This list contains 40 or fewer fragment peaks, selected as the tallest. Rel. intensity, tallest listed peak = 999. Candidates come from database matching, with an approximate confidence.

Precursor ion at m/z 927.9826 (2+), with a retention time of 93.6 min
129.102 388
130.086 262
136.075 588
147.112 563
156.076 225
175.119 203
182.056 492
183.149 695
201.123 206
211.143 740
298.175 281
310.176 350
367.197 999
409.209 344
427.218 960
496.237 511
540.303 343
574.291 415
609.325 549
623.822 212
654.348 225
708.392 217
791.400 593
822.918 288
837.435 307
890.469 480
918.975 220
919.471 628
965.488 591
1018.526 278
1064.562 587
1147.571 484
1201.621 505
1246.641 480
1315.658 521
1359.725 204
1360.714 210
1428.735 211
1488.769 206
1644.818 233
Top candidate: [+26.0157]-LASELNHVQEVLEGYK
Probability correct: 80%
Alternative assignments: anything else (prob. 20%)
Marked peaks:
| m/z | ion |
|---|---|
| 129.102 | y1-H2O |
| 130.086 | y1-NH3 |
| 136.075 | immonium Y |
| 147.112 | y1 |
| 183.149 | a2 |
| 211.143 | b2 |
| 298.175 | b3 |
| 310.176 | y2 |
| 367.197 | y3 |
| 409.209 | b4-H2O |
| 427.218 | b4 |
| 496.237 | y4 |
| 540.303 | b5 |
| 574.291 | b10(2+) |
| 609.325 | y5 |
| 623.822 | b11(2+) |
| 654.348 | b6 |
| 708.392 | y6 |
| 791.400 | b7 |
| 822.918 | y14(2+) |
| 837.435 | y7 |
| 890.469 | b8 |
| 918.975 | parent-H2O(2+) |
| 919.471 | parent-NH3(2+) |
| 965.488 | y8 |
| 1018.526 | b9 |
| 1064.562 | y9 |
| 1147.571 | b10 |
| 1201.621 | y10 |
| 1246.641 | b11 |
| 1315.658 | y11 |
| 1359.725 | b12 |
| 1428.735 | y12 |
| 1488.769 | b13 |
| 1644.818 | y14 |

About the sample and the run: In terms of species, the sample is from Homo sapiens. Enzyme: trypsin. The spectra come from Q Exactive, and fragmentation was by HCD.